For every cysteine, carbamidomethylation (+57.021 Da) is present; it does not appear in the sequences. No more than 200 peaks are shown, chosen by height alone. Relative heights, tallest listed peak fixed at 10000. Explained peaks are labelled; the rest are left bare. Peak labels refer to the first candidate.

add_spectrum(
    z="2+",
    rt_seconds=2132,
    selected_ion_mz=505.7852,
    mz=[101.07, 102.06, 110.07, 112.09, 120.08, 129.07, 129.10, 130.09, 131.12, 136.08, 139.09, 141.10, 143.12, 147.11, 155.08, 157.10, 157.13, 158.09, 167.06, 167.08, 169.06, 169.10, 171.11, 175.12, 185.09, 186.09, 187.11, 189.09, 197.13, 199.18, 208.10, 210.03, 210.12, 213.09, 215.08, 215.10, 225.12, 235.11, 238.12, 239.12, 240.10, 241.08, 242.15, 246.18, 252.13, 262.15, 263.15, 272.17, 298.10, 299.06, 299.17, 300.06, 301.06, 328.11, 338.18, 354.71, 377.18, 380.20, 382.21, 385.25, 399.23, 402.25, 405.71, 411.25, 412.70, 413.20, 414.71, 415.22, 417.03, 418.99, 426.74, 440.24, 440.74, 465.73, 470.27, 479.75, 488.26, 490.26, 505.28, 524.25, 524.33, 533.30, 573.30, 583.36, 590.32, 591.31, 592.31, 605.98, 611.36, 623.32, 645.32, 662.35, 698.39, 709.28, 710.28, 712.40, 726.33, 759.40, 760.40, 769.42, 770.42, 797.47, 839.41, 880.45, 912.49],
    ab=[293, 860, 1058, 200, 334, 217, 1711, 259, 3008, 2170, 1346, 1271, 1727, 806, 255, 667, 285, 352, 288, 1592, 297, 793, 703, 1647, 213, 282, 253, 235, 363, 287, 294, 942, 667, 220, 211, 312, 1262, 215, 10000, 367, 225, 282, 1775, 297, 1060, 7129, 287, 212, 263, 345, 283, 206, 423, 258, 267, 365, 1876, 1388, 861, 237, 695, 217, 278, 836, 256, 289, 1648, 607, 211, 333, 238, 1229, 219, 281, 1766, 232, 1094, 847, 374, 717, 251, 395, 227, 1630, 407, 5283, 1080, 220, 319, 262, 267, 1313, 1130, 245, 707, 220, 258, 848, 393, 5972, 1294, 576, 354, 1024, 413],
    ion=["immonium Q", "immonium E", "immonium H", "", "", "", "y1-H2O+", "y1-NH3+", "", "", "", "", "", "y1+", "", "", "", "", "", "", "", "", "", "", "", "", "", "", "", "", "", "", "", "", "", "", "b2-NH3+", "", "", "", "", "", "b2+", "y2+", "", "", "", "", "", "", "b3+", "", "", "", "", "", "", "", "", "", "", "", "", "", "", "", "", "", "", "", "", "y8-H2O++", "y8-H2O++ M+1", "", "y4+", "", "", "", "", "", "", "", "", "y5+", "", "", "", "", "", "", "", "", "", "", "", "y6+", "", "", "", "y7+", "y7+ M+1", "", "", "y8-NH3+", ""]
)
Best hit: LQGEISHVK [99%]
Modified residues: none
Calculated mass: 1009.5556 Da
Share of listed intensity explained: 23%
Bond coverage: 6 of 8
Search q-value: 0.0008
Taxon: Mus musculus
Residues the ladder does not order: L1-Q2, S6-H7

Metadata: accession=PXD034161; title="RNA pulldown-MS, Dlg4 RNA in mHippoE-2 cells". Biological source: Mus musculus. Digestion of the proteins employed trypsin. The instrument was Q Exactive HF.